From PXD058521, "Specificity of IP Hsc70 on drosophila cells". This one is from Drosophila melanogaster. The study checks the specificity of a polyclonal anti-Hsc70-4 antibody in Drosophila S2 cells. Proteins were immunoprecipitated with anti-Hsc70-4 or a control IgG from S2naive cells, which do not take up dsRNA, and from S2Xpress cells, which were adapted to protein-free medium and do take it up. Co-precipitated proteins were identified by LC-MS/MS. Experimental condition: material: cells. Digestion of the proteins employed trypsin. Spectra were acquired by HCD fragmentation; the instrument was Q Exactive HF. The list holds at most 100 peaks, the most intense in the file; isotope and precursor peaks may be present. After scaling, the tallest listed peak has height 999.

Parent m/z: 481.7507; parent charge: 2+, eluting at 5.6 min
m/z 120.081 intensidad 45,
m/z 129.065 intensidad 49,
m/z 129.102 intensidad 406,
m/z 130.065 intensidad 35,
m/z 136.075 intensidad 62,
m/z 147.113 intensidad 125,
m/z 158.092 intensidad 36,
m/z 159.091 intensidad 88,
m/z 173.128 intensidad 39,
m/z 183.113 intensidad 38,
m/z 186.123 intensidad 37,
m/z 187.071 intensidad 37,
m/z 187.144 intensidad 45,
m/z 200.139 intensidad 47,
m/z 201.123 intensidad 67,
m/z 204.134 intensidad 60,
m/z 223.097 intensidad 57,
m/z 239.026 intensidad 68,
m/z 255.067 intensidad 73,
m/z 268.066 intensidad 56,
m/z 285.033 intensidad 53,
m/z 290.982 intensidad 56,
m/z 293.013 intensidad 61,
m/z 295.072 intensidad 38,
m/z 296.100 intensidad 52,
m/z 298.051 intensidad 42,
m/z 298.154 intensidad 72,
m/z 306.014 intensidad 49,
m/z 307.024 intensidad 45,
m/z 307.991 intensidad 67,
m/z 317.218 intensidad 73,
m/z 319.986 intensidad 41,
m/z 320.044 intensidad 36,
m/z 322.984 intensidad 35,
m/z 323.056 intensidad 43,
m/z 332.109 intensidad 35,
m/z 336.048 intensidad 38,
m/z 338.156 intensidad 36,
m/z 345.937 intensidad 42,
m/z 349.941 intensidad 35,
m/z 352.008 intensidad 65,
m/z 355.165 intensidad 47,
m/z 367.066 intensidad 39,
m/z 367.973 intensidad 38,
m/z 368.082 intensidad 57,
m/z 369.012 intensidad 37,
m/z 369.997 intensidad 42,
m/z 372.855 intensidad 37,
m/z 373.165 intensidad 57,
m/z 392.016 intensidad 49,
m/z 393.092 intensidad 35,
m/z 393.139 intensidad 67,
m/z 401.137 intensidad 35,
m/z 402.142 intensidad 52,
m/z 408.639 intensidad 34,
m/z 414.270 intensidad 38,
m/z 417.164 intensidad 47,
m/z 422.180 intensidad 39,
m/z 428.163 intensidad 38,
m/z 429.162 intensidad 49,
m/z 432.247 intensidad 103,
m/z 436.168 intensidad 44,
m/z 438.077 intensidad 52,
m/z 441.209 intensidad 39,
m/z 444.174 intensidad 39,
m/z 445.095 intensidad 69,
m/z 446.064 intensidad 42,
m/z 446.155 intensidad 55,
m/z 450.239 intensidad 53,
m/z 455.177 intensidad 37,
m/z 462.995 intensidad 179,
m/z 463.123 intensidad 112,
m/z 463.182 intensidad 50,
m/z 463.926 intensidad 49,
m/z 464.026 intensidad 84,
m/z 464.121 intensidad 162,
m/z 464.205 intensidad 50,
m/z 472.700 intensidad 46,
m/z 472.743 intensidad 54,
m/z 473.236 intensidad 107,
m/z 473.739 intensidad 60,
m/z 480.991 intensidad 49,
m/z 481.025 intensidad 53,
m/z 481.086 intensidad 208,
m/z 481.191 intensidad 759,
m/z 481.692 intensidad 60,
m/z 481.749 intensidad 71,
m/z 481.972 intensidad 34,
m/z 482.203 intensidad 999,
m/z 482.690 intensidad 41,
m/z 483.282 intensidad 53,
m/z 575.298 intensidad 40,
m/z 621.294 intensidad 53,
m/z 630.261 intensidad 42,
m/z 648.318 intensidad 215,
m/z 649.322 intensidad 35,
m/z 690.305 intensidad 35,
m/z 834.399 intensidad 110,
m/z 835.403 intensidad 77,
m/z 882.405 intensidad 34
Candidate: KWTDDLGK
Match probability: 99%
Other candidates: none
Chemical formula: C43H67N11O14
Share of listed intensity explained: 22%
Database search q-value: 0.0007
Order taken from the database: T3-D4
Marked peaks: y(1)-H2O+ (129.102), y(1)+ (147.113), imm. W (159.091), y(2)-H2O+ (186.123), y(2)+ (204.134), b(2)-NH3+ (298.154), y(3)+ (317.218), y(4)+ (432.247), prec-H2O++ (472.743), prec-NH3++ (473.236), prec-NH3++ M+1 (473.739), prec++ (481.749), y(6)+ (648.318), y(6)+ M+1 (649.322), y(7)+ (834.399), y(7)+ M+1 (835.403)